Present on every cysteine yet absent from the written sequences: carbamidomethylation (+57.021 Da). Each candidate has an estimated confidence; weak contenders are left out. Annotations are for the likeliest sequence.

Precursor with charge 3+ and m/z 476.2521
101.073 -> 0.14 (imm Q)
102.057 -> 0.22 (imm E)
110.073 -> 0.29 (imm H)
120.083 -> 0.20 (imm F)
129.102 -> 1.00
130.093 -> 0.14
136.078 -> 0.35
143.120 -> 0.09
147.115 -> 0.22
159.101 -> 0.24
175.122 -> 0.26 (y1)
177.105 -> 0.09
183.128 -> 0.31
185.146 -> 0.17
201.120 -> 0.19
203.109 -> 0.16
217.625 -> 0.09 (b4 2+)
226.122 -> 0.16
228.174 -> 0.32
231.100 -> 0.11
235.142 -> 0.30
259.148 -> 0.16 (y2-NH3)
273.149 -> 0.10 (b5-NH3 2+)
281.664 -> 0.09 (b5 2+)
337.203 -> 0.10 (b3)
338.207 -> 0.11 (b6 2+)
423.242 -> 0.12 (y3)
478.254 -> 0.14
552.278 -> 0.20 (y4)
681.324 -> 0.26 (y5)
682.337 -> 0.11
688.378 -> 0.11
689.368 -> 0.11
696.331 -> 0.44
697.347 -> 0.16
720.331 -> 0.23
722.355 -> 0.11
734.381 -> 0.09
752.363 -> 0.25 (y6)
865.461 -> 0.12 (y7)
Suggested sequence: KAHPQLAEEFTR
How sure: 99%
Chemical formula: C63H99N19O19; Explained intensity: 34%; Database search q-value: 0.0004; Source protein: Transketolase 2 (tktB, P33570); Position in protein: 315-326; Species: Escherichia coli; Observed mass: 1425.734 Da

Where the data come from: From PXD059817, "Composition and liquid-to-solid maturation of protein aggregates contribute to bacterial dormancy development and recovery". Source organism: Escherichia coli. Experimental condition: material: cells; extract: insoluble protein aggregates (detergent-washed pellet). Digestion: trypsin. Acquisition was done on Q Exactive HF.